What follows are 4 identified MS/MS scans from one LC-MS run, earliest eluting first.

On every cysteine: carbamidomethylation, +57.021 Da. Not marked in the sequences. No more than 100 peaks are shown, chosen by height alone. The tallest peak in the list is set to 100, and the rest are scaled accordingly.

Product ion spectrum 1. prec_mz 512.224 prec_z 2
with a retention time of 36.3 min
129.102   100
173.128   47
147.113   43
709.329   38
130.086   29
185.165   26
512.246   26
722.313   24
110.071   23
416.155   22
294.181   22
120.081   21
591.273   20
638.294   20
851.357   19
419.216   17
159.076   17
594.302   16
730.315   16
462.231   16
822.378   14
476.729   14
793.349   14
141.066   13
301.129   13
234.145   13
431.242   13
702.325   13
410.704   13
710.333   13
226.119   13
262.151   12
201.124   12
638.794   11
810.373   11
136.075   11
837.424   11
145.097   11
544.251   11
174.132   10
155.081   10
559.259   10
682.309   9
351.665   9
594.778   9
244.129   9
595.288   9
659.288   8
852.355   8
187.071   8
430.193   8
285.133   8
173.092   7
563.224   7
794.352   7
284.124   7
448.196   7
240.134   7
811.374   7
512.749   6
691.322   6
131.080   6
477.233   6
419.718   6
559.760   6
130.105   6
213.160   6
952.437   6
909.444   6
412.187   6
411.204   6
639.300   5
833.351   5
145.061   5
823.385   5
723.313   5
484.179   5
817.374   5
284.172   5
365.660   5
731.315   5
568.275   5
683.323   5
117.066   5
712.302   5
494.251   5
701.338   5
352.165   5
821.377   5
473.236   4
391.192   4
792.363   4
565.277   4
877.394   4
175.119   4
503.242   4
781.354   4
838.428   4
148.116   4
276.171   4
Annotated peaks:
- 722.313: y6
- 591.273: y5
- 851.357: y7
- 462.231: y4
- 262.151: y2
- 145.097: a2
- 155.081: b2-H2O
- 852.355: y7 M+1
- 173.092: b2
- 284.124: b3-H2O
- 833.351: y7-H2O
- 723.313: y6 M+1
- 391.192: y3
- 175.119: y1
First choice: ATEMEAESR (confidence 0.90)
Looks chimeric with: ADKDYHFK/2 at m/z 512.25, with y1 147.113, b2 187.071, y2 294.181, b4 430.193, y3 431.242, y4 594.302, y5 709.329, b6 730.315, y6 837.424

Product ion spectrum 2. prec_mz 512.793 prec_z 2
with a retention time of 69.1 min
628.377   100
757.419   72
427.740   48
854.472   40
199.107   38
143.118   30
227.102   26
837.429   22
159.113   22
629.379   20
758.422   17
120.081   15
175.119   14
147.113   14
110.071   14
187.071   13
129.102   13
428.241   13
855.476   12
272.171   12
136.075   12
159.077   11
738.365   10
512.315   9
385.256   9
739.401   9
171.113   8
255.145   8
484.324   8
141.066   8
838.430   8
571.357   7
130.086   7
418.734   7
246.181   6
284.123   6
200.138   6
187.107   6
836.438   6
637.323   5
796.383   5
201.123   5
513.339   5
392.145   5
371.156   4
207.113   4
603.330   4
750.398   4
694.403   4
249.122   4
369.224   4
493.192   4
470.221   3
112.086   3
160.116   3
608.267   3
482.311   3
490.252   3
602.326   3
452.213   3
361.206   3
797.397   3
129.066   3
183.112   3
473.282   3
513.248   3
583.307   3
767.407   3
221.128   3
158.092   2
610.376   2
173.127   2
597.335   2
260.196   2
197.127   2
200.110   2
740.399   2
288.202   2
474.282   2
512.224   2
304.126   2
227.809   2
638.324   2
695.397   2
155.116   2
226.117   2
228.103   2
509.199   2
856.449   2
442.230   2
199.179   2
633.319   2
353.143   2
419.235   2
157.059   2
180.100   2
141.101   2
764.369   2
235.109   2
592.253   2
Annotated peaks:
- 628.377: y6
- 757.419: y7
- 427.740: y8++
- 854.472: y8
- 199.107: int. PE-CO
- 143.118: a2
- 227.102: int. PE
- 159.113: int. SV-CO
- 629.379: y6 M+1
- 758.422: y7 M+1
- 175.119: y1
- 187.071: int. EG
- 428.241: y8++ M+1
- 855.476: y8 M+1
- 272.171: y2
- 159.077: int. EG-CO
- 385.256: y3
- 171.113: b2
- 255.145: y2-NH3
- 484.324: y4
- 571.357: y5
- 418.734: y8-H2O++
- 284.123: int. PEG
- 187.107: int. SV
- 371.156: int. PEGS
- 470.221: int. PEGSV
- 112.086: Imm-R-NH3
- 160.116: int. SV-CO M+1
- 583.307: int. PEGSVI
- 158.092: y1-NH3
- 197.127: int. VP
- 200.110: int. PE-CO M+1
- 228.103: int. PE M+1
- 419.235: y8-H2O++ M+1
First choice: AVPEGSVIPR (confidence 0.99)

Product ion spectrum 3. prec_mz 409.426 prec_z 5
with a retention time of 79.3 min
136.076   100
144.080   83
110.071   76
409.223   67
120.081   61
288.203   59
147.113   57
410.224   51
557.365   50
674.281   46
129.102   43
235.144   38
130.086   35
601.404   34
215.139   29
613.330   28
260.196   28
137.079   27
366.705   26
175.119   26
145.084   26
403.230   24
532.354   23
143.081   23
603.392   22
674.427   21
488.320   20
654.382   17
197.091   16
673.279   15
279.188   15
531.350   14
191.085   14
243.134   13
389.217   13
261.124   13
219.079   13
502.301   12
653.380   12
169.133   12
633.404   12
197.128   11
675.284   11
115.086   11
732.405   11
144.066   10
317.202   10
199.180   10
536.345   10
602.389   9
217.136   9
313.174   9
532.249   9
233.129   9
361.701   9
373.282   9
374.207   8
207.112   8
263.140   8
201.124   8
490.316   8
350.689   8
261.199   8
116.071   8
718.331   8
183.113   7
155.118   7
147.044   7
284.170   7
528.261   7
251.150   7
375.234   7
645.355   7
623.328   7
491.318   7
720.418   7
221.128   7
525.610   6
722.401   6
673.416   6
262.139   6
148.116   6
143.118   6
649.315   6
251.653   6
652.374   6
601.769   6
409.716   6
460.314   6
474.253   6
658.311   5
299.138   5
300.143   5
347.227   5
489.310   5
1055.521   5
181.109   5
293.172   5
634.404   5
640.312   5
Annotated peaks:
- 136.076: Imm-Y
- 110.071: Imm-H
- 147.113: y1
- 129.102: y1-H2O
- 130.086: y1-NH3
- 215.139: a2
- 260.196: y2
- 137.079: Imm-Y M+1
- 366.705: b7-H2O++
- 243.134: b2
- 633.404: y5
- 732.405: b7-H2O
- 317.202: y5++
- 536.345: y4
- 373.282: y3
- 374.207: int. PYI
- 261.199: y2 M+1
- 525.610: y14+++
- 148.116: y1 M+1
- 634.404: y5 M+1
First choice: IEILHGSEHVAHSPYILK (confidence 0.90)

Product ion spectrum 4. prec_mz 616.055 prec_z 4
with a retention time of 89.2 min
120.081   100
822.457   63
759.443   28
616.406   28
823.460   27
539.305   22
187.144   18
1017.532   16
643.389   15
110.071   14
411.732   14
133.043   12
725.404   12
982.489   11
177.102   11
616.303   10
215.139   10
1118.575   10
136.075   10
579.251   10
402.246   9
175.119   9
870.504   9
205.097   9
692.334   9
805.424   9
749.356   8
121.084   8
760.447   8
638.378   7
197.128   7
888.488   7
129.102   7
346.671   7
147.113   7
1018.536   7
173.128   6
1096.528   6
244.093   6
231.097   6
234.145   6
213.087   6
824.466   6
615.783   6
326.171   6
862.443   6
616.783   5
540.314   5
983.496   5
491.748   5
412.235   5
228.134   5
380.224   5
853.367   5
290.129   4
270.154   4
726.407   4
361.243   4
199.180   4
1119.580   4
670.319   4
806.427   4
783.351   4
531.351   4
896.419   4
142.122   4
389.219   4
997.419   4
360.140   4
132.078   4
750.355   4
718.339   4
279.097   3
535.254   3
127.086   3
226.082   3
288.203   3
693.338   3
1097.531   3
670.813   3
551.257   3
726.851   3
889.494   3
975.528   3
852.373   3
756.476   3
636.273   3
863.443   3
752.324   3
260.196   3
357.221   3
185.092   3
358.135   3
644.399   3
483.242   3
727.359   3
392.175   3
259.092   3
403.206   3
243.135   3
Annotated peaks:
- 120.081: Imm-F
- 822.457: y7
- 823.460: y7 M+1
- 539.305: y4
- 110.071: Imm-H
- 411.732: y7++
- 133.043: Imm-C(cam)
- 725.404: y6
- 982.489: y8
- 177.102: a2
- 579.251: int. PDTQH
- 402.246: y3
- 175.119: y1
- 205.097: b2
- 692.334: int. PDTQHL
- 805.424: y7-NH3
- 121.084: Imm-F M+1
- 638.378: y5
- 1096.528: y9
- 244.093: int. NE
- 213.087: int. PD
- 824.466: y7 M+2
- 983.496: y8 M+1
- 491.748: y8++
- 412.235: y7++ M+1
- 228.134: int. LN
- 270.154: y4++
- 726.407: y6 M+1
- 670.319: y11++
- 806.427: y7-NH3 M+1
- 783.351: b7
- 896.419: b8
- 718.339: y12-NH3++
- 226.082: int. NE-H2O
- 288.203: y2
- 693.338: int. PDTQHL M+1
- 1097.531: y9 M+1
- 726.851: y12++
- 185.092: int. PS
- 358.135: int. NEN
- 727.359: y12++ M+1
- 392.175: b7++
First choice: FGPDTQHLILNENCPSVHNLR (confidence 0.99)
Looks chimeric with: ITEEPMGITLK/2 at m/z 616.34, with y1 147.113, b2 215.139, y2 260.196, y3 361.243, y5 531.351, y7 759.443, y8 888.488, y9 1017.532, y10 1118.575

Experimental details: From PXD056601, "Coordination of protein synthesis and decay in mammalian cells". Sample source (organism): Mus musculus. The digest was prepared with trypsin. Mass spectrometer Orbitrap Exploris 480, fragmentation HCD.